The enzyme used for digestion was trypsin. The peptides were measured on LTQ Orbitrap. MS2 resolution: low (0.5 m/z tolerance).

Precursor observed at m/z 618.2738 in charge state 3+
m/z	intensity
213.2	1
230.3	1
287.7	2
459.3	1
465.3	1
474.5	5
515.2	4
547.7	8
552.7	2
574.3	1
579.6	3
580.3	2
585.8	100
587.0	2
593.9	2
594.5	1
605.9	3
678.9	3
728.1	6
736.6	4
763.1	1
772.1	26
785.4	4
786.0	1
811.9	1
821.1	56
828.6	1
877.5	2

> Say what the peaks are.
{"474.5": "y7^2+", "728.1": "y11^2+", "785.4": "y12^2+", "821.1": "y13^2+", "547.7": "y13^3+", "678.9": "y11-98^2+", "736.6": "y12-98^2+", "772.1": "y13-98^2+", "515.2": "y13-98^3+", "552.7": "y14-98^3+", "585.8": "prec-98^3+"}

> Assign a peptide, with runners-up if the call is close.
VIADKPS[+79.9663]DEEDDRQR, probability 0.99

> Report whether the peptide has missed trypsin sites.
1 skipped, after R13.

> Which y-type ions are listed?
y7, y11, y12 and y13.

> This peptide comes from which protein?
At1g80930/F23A5_23 (At1g80930, Q9SAG7), residues 181 to 195; the same sequence is also encoded elsewhere (other genes: 2).

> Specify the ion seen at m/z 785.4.
m/z 785.4 corresponds to y12^2+, i.e. the last 12 residues (DKPSDEEDDRQR), charge 2+.